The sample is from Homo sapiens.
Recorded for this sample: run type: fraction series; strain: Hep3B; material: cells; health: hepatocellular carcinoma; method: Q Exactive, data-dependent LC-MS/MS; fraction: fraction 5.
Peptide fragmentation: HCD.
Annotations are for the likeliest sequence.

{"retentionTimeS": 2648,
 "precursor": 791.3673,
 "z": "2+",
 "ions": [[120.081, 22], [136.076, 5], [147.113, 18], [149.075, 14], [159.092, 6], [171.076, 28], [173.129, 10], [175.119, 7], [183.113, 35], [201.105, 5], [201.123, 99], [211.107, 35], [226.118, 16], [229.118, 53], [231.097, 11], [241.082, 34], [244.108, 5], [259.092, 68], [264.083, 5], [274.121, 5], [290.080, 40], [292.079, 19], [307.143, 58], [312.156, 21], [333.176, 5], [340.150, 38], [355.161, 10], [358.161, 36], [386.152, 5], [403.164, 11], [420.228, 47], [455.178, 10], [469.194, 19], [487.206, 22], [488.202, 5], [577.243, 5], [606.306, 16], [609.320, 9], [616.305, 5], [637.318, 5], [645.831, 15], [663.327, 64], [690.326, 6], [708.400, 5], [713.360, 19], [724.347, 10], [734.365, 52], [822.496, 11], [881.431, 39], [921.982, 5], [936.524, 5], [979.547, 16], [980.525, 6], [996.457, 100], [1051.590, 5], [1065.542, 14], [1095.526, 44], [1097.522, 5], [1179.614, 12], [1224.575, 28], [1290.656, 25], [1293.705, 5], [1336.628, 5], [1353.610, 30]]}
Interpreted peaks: y_1 at 147.113, y_2 at 307.143, y_3 at 420.228, y_4 at 606.306, y_5 at 663.327, y_6 at 734.365, y_7 at 881.431, y_8 at 996.457, y_9 at 1095.526, y_10 at 1224.575, y_11 at 1353.610, b_2 at 229.118, b_3 at 358.161, b_4 at 487.206, b_2-H2O at 211.107, b_3-H2O at 340.150, b_4-H2O at 469.194, a_2 at 201.123, internal-EE-CO at 231.097, internal-EE-H2O at 241.082, internal-GW at 244.108, internal-EE at 259.092, internal-LC[Carbamidomethyl] at 274.121, imm. F at 120.081, imm. W at 159.092
ID: EVEEVDFAGWLC[Carbamidomethyl]K (99%)
PTMs: carbamidomethylation on C12
Elemental formula: C71H104N16O23S
Calculated monoisotopic mass: 1580.7181 Da
Bond coverage: 11 of 12
Protein: Dual specificity mitogen-activated protein kinase kinase 2 (MAP2K2, P36507)
Protein's organism: Homo sapiens
Residues the ladder does not order: E1-V2